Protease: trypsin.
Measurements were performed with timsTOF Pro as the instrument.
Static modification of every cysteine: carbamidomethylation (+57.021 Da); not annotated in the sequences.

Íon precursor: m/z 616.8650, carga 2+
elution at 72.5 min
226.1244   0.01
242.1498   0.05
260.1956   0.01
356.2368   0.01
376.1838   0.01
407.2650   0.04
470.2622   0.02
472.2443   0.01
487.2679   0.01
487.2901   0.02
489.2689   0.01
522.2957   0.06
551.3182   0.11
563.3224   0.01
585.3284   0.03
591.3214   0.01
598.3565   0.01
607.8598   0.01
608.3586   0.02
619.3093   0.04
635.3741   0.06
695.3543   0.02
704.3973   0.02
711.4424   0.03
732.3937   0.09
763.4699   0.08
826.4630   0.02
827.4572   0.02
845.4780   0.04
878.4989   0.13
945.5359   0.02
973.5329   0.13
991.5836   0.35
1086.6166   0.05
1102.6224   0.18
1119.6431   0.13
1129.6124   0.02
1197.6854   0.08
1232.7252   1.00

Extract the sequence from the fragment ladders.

The precursor is at m/z 616.8650, its charge is 2+, and its neutral mass is 1231.715 Da.

With water plus a proton (19.018) as the starting point, the y ladder from the C-terminus reads:
y2 260.1956: +241.1778 = a mass that would fit K + L/I
y3 407.2650: +147.0694 = F
y4 522.2957: +115.0307 = D
y5 635.3741: +113.0784 = L/I
y6 763.4699: +128.0958 = K
y7 878.4989: +115.0290 = D
y8 991.5836: +113.0847 = L/I
y9 1119.6431: +128.0595 = Q
Final y -> MH+: 113.08 = L/I

Stepping through the b ions from the N-terminus, beginning from a proton (1.007):
b2 242.1498: +241.1425 = a mass that would fit L/I + Q
b4 470.2622: +228.1124 = a mass that would fit D + L/I, or E + V, or M + P
b5 598.3565: +128.0943 = K
b6 711.4424: +113.0859 = L/I
b7 826.4630: +115.0206 = D
b8 973.5329: +147.0699 = F
b9 1086.6166: +113.0837 = L/I
What is left from the last b ion to MH+ less water: 128.10 = K

Match: LQIDKLDFIK, calculated mass 1231.718 Da. Telling L from I takes more than these masses.

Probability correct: 0.99
What each peak is: y2 260.1956, y3 407.2650, y4 522.2957, y5 635.3741, y6 763.4699, y7 878.4989, y8 991.5836, y9 1119.6431, b2 242.1498, b4 470.2622, b5 598.3565, b6 711.4424, b7 826.4630, b8 973.5329, b8^2 487.2679, b9 1086.6166, y8-18^2 487.2901, y9-17 1102.6224, y9-18^2 551.3182, a8 945.5359, p-18^2 607.8598, p-17^2 608.3586, p 1232.7252, internal LDF 376.1838, internal LDFI 489.2689